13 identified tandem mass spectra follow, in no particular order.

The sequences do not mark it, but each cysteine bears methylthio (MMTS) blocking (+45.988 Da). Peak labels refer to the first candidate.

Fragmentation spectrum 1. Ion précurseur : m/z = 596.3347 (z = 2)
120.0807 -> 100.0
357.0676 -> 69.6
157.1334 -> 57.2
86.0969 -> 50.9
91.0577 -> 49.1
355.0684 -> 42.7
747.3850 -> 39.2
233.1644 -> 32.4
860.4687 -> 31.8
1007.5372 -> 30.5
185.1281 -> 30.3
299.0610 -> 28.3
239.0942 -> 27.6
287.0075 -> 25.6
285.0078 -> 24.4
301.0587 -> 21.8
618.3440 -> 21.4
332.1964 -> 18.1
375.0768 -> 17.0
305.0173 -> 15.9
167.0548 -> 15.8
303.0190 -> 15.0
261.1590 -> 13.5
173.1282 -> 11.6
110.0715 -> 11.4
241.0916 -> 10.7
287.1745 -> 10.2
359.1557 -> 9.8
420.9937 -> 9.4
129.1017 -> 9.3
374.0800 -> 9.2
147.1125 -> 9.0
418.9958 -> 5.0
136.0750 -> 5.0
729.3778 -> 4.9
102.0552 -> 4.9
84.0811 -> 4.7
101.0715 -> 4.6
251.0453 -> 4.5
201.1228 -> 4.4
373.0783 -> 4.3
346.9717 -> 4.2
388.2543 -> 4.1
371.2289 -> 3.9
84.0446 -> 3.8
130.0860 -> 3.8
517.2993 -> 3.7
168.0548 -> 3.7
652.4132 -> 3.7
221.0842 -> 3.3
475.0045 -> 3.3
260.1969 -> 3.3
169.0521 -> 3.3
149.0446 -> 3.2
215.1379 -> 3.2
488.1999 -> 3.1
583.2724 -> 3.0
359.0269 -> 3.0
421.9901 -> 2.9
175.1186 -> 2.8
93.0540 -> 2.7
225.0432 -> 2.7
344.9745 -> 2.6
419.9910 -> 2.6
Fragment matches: 84.04 = immonium E-H2O; 84.08 = immonium K-NH3; 86.10 = immonium L/I; 101.07 = immonium Q; 102.06 = immonium E; 120.08 = immonium F; 129.10 = y1-H2O; 130.09 = y1-NH3; 147.11 = y1; 157.13 = a2; 185.13 = b2; 233.16 = int(LF-CO); 260.20 = y2; 261.16 = int(LF); 332.20 = b3; 359.16 = int(TEQ); 371.23 = y3-NH3; 388.25 = y3; 488.20 = int(ETEQ); 517.30 = y4; 618.34 = y5; 729.38 = y6-H2O; 747.39 = y6; 860.47 = y7; 1007.54 = y8
Candidate: ALFLETEQLK
Assignment confidence: 0.99
Monoisotopic mass: 1190.6547 Da
Bonds covered: 8 of 9
From protein: CD166 antigen (ALCAM, Q13740)
Order taken from the database: A1-L2

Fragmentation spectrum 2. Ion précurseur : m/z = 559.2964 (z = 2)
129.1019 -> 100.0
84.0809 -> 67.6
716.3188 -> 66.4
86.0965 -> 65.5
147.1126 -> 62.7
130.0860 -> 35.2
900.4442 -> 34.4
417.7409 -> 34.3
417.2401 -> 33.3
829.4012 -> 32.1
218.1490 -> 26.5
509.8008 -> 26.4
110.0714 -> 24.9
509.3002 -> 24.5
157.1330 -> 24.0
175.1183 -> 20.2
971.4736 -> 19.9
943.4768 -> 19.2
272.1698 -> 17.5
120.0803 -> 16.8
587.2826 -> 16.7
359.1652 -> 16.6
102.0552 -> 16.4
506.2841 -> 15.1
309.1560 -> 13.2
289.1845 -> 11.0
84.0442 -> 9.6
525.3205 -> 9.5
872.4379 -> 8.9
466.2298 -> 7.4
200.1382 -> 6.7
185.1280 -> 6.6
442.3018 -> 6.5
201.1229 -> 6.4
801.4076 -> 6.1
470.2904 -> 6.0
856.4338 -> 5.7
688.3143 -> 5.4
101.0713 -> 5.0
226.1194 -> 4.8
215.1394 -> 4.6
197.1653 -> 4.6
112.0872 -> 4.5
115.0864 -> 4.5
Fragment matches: 84.04 = immonium E-H2O; 84.08 = immonium K-NH3; 86.10 = immonium L/I; 102.06 = immonium E; 112.09 = immonium R-NH3; 129.10 = y1-H2O; 130.09 = y1-NH3; 147.11 = y1; 157.13 = int(LA-CO); 185.13 = int(LA); 200.14 = y2-H2O; 201.12 = y2-NH3; 218.15 = y2; 289.18 = y3; 359.17 = b3; 587.28 = b5; 716.32 = b6; 801.41 = a7; 829.40 = b7; 856.43 = y8-H2O; 872.44 = a8; 900.44 = b8; 943.48 = y9-H2O; 971.47 = b9
Candidate: RSDVEELAAK
Assignment confidence: 0.99
Monoisotopic mass: 1116.5775 Da
Bonds covered: 6 of 9
From protein: Ras-associating and dilute domain-containing protein (RADIL, Q96JH8)
Order taken from the database: R1-D3, V4-E5

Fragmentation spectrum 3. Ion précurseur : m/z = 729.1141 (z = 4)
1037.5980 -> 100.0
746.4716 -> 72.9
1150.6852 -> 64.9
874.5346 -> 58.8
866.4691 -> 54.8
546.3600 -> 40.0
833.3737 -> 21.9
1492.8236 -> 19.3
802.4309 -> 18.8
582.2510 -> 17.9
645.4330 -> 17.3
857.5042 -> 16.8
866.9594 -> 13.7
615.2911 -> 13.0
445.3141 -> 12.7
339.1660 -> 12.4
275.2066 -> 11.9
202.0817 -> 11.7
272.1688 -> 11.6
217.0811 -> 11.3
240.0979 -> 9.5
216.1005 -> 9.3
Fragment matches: 275.21 = y2; 445.31 = y4; 546.36 = y5; 615.29 = b5; 645.43 = y6; 746.47 = y7; 802.43 = y14-NH3²⁺; 833.37 = b7; 857.50 = y8-NH3; 866.47 = y15-NH3²⁺; 874.53 = y8; 1037.60 = y9; 1150.69 = y10; 1492.82 = y13
Candidate: LKEEDM(ox)AM(ox)NAQQDNILYQTVTGLKK
Assignment confidence: 0.90
Monoisotopic mass: 2912.4260 Da
Bonds covered: 11 of 24
From protein: Serine/threonine-protein kinase RIO1 (RIOK1, Q9BRS2)
Order taken from the database: L1-D5, M6-A7, M8-Q12, D13-I15, G22-L23

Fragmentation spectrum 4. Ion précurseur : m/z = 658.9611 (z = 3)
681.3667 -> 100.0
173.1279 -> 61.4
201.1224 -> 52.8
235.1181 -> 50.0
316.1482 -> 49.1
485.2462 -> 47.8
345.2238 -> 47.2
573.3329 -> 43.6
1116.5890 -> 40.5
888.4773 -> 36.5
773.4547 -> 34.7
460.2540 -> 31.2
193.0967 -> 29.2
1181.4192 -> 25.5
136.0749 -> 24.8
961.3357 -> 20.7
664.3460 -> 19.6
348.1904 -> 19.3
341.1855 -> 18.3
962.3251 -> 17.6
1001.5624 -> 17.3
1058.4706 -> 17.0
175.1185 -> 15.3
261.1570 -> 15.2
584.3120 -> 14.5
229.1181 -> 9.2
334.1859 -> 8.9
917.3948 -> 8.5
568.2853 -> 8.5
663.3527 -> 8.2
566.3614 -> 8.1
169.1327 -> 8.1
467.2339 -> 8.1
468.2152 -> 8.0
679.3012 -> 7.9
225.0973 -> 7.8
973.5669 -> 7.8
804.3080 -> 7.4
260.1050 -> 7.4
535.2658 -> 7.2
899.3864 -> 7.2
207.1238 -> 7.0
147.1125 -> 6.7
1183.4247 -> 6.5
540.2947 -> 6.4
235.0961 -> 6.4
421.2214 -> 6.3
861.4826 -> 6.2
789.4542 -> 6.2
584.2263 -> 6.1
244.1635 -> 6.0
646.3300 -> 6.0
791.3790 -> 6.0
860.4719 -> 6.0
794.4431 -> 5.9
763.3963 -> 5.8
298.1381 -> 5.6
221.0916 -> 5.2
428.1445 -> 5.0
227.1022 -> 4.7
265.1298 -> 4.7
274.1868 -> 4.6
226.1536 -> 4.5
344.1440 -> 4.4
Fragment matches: 136.07 = immonium Y; 147.11 = y1; 193.10 = a2; 221.09 = b2; 261.16 = y2; 334.19 = int(PVH); 341.19 = y6²⁺; 348.19 = y3; 467.23 = y4-H2O; 468.22 = y4-NH3; 485.25 = y4; 568.29 = b5; 584.23 = int(PHLCS); 584.31 = y5; 663.35 = y6-H2O; 664.35 = y6-NH3; 681.37 = y6; 794.44 = y7; 804.31 = b7; 899.39 = b8-H2O; 917.39 = b8; 1058.47 = y9; 1181.42 = b10
Candidate: GYPHLCSICDLPVHSNK
Assignment confidence: 0.99
Monoisotopic mass: 1973.8620 Da
Bonds covered: 11 of 16
From protein: Matrin-3 (MATR3, P43243)
Order taken from the database: G1-Y2, P3-L5, C6-S7, C9-D10

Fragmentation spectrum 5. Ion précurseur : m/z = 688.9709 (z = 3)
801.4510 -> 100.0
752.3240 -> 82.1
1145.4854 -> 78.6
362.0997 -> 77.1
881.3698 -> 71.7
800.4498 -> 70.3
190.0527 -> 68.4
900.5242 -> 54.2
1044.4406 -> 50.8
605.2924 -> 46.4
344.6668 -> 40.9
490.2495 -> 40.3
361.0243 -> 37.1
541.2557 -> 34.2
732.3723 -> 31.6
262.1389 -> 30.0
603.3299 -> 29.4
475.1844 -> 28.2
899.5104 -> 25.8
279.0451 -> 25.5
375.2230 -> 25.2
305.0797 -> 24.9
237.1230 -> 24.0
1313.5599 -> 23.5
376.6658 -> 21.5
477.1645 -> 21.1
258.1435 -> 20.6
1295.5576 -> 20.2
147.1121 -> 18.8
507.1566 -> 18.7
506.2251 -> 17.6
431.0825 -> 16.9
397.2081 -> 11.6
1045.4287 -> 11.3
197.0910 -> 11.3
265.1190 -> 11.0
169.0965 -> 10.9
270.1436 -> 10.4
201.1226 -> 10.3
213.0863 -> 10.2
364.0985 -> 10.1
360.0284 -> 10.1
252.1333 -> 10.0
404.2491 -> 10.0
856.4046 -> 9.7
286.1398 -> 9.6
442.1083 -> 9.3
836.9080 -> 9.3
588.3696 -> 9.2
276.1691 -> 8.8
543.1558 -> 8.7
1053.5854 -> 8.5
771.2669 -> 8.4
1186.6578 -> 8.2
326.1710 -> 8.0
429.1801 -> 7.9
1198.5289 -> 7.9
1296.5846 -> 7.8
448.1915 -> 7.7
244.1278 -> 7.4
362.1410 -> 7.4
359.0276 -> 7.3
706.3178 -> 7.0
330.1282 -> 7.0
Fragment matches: 147.11 = y1; 244.13 = y2-H2O; 252.13 = int(PAT-H2O); 262.14 = y2; 270.14 = int(PAT); 276.17 = b2; 330.13 = int(DDV); 375.22 = y3; 376.67 = b6²⁺; 442.11 = int(YCE); 477.16 = int(DDVM(ox)); 490.25 = y4; 506.23 = b4; 507.16 = int(CEID); 543.16 = int(TYCE); 603.33 = y5; 605.29 = b5; 732.37 = y6; 752.32 = b6; 881.37 = y7; 1044.44 = y8; 1145.49 = y9; 1295.56 = y11-H2O; 1313.56 = y11
Candidate: FKDDVM(ox)PATYCEIDLDK
Assignment confidence: 0.99
Monoisotopic mass: 2063.8890 Da
Bonds covered: 13 of 16
From protein: Transmembrane 9 superfamily member 3 (TM9SF3, Q9HD45)
Order taken from the database: F1-K2, P7-A8

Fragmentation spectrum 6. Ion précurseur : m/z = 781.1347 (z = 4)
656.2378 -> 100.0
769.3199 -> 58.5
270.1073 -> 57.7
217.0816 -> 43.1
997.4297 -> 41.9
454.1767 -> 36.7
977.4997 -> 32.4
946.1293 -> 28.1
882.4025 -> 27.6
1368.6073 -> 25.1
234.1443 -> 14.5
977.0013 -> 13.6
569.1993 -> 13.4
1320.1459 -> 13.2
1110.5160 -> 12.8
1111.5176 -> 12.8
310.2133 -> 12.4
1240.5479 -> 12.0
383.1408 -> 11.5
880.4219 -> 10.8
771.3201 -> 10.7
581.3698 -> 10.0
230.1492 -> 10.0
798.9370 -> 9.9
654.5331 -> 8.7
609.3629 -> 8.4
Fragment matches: 217.08 = b2; 230.15 = int(TK); 234.14 = y2; 270.11 = b3-H2O; 310.21 = int(PVL); 383.14 = y3; 454.18 = y4; 569.20 = y5; 609.36 = int(PVLEGL); 656.24 = y6; 769.32 = y7; 882.40 = y8; 997.43 = y9; 1110.52 = y10; 1111.52 = y10+i; 1368.61 = y12
Candidate: DTAPVLEGLKEEEITKEEIDILSDACSK
Assignment confidence: 0.90
Monoisotopic mass: 3120.5094 Da
Bonds covered: 11 of 27
From protein: Mitochondrial proton/calcium exchanger protein (LETM1, O95202)
Order taken from the database: D1-T2, A3-K16, S27-K28

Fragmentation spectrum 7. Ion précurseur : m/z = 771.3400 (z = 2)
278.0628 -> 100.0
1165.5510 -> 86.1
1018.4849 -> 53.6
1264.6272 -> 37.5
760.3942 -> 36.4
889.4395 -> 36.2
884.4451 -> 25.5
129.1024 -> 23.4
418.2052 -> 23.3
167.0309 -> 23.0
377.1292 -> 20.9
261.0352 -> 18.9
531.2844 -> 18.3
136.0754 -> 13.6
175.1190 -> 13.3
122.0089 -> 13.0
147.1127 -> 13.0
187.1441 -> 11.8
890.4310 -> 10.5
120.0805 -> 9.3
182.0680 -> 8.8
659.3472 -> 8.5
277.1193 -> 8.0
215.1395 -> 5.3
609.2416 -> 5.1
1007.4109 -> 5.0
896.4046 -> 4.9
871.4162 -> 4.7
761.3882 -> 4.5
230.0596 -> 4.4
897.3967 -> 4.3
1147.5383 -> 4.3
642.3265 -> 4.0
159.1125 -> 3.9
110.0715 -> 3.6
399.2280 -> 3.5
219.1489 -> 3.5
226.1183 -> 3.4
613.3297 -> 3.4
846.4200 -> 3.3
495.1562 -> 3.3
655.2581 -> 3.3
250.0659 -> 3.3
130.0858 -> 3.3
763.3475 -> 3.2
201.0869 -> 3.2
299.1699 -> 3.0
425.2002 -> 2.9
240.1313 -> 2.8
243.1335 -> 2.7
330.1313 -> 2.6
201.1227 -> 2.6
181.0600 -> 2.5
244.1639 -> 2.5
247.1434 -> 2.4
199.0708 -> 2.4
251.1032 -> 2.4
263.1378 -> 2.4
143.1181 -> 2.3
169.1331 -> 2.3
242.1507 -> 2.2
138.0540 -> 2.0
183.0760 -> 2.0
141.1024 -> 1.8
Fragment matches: 120.08 = immonium F; 122.01 = a1; 175.12 = y1; 219.15 = int(VF-CO); 242.15 = int(QI); 247.14 = int(VF); 250.07 = a2; 261.04 = b2-NH3; 277.12 = int(FE); 278.06 = b2; 299.17 = int(QIG); 377.13 = b3; 418.21 = y4; 531.28 = y5; 642.33 = y6-NH3; 659.35 = y6; 760.39 = y7; 871.42 = y8-H2O; 889.44 = y8; 1018.48 = y9; 1147.54 = y10-H2O; 1165.55 = y10; 1264.63 = y11
Candidate: CQVFEETQIGGER
Assignment confidence: 0.99
Monoisotopic mass: 1540.6650 Da
Bonds covered: 9 of 12
From protein: T-complex protein 1 subunit eta (CCT7, Q99832)
Order taken from the database: C1-Q2, G10-E12

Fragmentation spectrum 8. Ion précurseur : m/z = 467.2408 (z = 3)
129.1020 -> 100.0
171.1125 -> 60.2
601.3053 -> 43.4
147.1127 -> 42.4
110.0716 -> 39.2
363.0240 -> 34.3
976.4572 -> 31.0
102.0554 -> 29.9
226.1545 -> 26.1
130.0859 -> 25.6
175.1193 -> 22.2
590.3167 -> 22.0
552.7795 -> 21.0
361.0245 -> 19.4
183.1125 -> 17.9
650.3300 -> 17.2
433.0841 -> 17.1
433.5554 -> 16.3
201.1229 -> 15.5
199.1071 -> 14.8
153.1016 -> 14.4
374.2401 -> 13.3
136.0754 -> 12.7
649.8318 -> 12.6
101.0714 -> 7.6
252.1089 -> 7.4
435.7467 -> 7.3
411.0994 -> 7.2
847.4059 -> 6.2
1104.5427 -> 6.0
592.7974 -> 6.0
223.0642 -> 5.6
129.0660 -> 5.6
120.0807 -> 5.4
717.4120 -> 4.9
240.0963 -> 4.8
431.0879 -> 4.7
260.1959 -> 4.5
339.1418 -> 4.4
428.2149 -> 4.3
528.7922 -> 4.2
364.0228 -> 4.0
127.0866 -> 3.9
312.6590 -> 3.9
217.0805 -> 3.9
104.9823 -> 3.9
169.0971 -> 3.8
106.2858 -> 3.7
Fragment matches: 101.07 = immonium Q; 102.06 = immonium E; 129.10 = y1-H2O; 130.09 = y1-NH3; 147.11 = y1; 171.11 = a2; 199.11 = b2; 260.20 = y2; 374.24 = y3; 433.56 = y11³⁺; 552.78 = y9²⁺; 590.32 = y5; 592.80 = y10-NH3²⁺; 601.31 = y10²⁺; 649.83 = y11²⁺; 650.33 = y11²⁺+i; 847.41 = y7; 976.46 = y8; 1104.54 = y9
Candidate: TPPKEEQSENLK
Assignment confidence: 0.99
Monoisotopic mass: 1398.6991 Da
Bonds covered: 9 of 11
From protein: Protein odr-4 homolog (ODR4, Q5SWX8)
Order taken from the database: E6-Q7, S8-E9

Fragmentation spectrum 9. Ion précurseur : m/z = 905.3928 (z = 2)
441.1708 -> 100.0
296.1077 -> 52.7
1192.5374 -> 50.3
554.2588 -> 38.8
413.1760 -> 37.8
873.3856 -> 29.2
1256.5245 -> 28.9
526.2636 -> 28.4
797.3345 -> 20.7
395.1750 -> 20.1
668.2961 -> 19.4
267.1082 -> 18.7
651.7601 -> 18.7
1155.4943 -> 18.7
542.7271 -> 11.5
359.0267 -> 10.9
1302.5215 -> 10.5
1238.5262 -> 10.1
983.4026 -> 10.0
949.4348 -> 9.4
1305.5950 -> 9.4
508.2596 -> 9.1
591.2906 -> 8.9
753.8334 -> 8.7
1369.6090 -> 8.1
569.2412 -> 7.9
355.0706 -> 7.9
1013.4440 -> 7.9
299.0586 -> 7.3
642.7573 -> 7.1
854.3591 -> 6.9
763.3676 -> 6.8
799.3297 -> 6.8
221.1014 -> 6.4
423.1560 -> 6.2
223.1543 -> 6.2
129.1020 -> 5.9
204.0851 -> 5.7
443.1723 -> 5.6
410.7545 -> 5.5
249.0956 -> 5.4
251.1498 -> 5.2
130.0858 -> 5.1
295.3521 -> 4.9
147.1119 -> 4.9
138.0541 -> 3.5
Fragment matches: 129.10 = y1-H2O; 130.09 = y1-NH3; 147.11 = y1; 223.15 = int(HI-CO); 249.10 = int(EH-H2O); 251.15 = int(HI); 267.11 = int(EH); 296.11 = y2; 395.18 = y3; 413.18 = a4; 423.16 = b4-H2O; 441.17 = b4; 508.26 = y4; 542.73 = b10²⁺; 554.26 = b5; 569.24 = b11-H2O²⁺; 642.76 = b12-H2O²⁺; 651.76 = b12²⁺; 668.30 = b6; 753.83 = y13²⁺; 797.33 = b7; 854.36 = b8; 873.39 = precursor-CH4SO²⁺; 983.40 = b9; 1013.44 = y9; 1155.49 = b11; 1238.53 = y11-H2O; 1256.52 = y11; 1302.52 = b12; 1369.61 = y12
Candidate: SSEHINEGETAM(ox)LVCK
Assignment confidence: 0.99
Monoisotopic mass: 1808.7743 Da
Bonds covered: 13 of 15
From protein: Basigin (BSG, P35613)
Order taken from the database: S1-E3

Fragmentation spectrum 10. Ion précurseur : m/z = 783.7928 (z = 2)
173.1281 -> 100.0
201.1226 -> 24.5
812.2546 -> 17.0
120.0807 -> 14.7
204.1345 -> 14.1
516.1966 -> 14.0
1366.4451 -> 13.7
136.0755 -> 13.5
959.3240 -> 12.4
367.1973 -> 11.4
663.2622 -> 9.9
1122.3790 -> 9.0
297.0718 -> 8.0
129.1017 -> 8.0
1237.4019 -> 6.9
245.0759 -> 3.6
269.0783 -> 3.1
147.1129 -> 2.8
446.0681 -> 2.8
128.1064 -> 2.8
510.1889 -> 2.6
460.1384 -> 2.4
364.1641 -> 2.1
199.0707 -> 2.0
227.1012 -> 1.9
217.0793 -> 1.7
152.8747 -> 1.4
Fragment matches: 120.08 = immonium F; 129.10 = y1-H2O; 136.08 = immonium Y; 147.11 = y1; 173.13 = a2; 201.12 = b2; 204.13 = y2; 217.08 = int(ED-CO); 245.08 = int(ED); 269.08 = int(FC-CO); 297.07 = int(FC); 367.20 = y3; 446.07 = int(CFC); 516.20 = y4; 663.26 = y5; 812.25 = y6; 959.32 = y7; 1122.38 = y8; 1237.40 = y9; 1366.45 = y10
Candidate: TVEDYFCFCYGK
Assignment confidence: 0.99
Monoisotopic mass: 1565.5699 Da
Bonds covered: 10 of 11
From protein: General transcription factor II-I (GTF2I, P78347)
Order taken from the database: T1-V2

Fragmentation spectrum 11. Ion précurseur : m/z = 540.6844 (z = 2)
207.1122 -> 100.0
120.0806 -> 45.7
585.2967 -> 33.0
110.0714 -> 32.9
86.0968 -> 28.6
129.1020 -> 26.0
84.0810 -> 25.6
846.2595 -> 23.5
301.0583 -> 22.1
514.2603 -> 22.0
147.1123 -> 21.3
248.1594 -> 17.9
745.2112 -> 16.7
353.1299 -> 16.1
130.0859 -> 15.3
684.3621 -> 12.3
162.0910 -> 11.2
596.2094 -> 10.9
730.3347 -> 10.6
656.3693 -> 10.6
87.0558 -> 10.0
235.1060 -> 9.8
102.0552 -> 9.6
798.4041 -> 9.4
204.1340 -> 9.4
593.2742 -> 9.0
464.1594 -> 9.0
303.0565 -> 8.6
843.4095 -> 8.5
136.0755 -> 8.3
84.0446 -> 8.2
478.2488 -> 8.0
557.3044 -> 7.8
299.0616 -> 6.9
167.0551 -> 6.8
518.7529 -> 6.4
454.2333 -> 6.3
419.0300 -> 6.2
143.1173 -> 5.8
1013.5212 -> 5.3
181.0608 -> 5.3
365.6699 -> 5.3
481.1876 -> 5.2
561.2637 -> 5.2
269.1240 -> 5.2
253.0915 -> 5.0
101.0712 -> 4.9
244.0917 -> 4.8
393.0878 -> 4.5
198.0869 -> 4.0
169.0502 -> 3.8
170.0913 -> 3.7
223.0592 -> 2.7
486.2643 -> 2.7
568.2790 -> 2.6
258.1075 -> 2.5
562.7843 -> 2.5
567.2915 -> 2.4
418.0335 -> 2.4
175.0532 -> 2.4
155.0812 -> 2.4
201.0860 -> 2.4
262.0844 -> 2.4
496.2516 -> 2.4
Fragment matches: 84.04 = immonium Q-NH3; 84.08 = immonium K-NH3; 101.07 = immonium Q; 120.08 = immonium F; 129.10 = y1-H2O; 130.09 = y1-NH3; 147.11 = y1; 204.13 = y2; 207.11 = a2; 235.11 = b2; 353.13 = y3; 393.09 = int(CDQ); 464.16 = y4-NH3; 481.19 = y4; 596.21 = y5; 745.21 = y6; 846.26 = y7
Candidate: SFTCDQCGK
Assignment confidence: 0.99
Monoisotopic mass: 1079.3544 Da
Bonds covered: 7 of 8
From protein: Zinc finger and BTB domain-containing protein 24 (ZBTB24, O43167)
Order taken from the database: S1-F2

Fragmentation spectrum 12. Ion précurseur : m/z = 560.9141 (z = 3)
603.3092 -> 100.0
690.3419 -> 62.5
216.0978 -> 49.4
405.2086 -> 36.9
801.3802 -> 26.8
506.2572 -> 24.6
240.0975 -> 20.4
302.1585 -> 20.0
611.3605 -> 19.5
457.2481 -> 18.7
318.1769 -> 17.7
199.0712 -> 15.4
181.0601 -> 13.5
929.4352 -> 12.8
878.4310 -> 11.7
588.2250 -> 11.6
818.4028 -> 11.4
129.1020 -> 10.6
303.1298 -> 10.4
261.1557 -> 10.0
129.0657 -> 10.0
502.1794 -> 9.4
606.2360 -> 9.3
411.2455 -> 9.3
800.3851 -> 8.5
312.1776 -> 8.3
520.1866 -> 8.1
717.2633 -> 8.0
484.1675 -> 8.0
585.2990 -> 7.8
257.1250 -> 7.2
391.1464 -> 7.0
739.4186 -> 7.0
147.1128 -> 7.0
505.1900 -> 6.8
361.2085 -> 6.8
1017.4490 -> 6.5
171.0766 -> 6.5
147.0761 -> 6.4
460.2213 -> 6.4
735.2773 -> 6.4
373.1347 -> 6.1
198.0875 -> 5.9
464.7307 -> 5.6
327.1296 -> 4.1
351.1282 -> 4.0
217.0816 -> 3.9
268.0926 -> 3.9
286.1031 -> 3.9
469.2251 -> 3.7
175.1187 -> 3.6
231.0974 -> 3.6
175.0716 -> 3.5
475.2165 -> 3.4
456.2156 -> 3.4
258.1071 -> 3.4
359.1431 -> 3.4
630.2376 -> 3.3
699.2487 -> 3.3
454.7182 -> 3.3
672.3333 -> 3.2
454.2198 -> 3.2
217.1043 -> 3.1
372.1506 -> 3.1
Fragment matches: 129.10 = y1-H2O; 147.08 = int(SS-CO); 147.11 = y1; 175.07 = int(SS); 198.09 = b2-H2O; 199.07 = b2-NH3; 216.10 = b2; 217.08 = int(DT); 231.10 = int(TE); 240.10 = int(EQ-H2O); 257.13 = int(QQ); 258.11 = int(EQ); 261.16 = y3; 286.10 = b3-NH3; 302.16 = y7²⁺; 303.13 = b3; 318.18 = y4; 372.15 = b4-H2O; 373.13 = b4-NH3; 391.15 = int(SSDT); 405.21 = y5; 464.73 = y10-H2O²⁺; 505.19 = b5; 506.26 = y6; 585.30 = y7-H2O; 588.23 = b6-H2O; 603.31 = y7; 606.24 = b6; 672.33 = y8-H2O; 690.34 = y8; 717.26 = b7-H2O; 735.28 = b7; 800.39 = y9-H2O; 801.38 = y9-NH3; 818.40 = y9; 929.44 = y10-NH3
Candidate: SQSSDTEQQSPTSGGGK
Assignment confidence: 0.99
Monoisotopic mass: 1679.7235 Da
Bonds covered: 13 of 16
From protein: Eukaryotic translation initiation factor 4B (EIF4B, P23588)
Order taken from the database: S1-Q2, S4-D5

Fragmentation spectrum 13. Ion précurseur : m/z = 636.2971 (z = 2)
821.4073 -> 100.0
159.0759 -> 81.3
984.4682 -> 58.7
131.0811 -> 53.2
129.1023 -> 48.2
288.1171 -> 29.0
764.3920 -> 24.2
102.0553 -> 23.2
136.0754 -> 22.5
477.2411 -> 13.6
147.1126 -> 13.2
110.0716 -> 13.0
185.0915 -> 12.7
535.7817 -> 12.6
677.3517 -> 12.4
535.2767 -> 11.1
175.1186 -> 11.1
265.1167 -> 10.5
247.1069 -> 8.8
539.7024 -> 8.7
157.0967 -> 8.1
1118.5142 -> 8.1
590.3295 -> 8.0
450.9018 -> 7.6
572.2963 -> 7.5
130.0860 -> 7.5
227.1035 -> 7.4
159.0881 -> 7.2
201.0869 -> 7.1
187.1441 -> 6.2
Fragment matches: 102.06 = immonium E; 131.08 = a2; 136.08 = immonium Y; 159.08 = b2; 175.12 = y1; 201.09 = int(AE); 288.12 = b3; 477.24 = y4; 590.33 = y5; 677.35 = y6; 764.39 = y7; 821.41 = y8; 984.47 = y9
Candidate: SAEYGSSLQSSR
Assignment confidence: 0.99
Monoisotopic mass: 1270.5790 Da
Bonds covered: 8 of 11
From protein: Keratin, type II cytoskeletal 80 (KRT80, Q6KB66)
Order taken from the database: S1-A2, Q9-S11

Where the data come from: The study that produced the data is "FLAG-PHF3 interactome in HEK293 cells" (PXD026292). The sample was sourced from Homo sapiens. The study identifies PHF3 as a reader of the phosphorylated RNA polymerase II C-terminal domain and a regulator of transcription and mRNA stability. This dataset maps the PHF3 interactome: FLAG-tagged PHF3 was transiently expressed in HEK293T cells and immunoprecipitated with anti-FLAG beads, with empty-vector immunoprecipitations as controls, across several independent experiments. Peptides were produced with trypsin as the protease. Acquired on Q Exactive with HCD.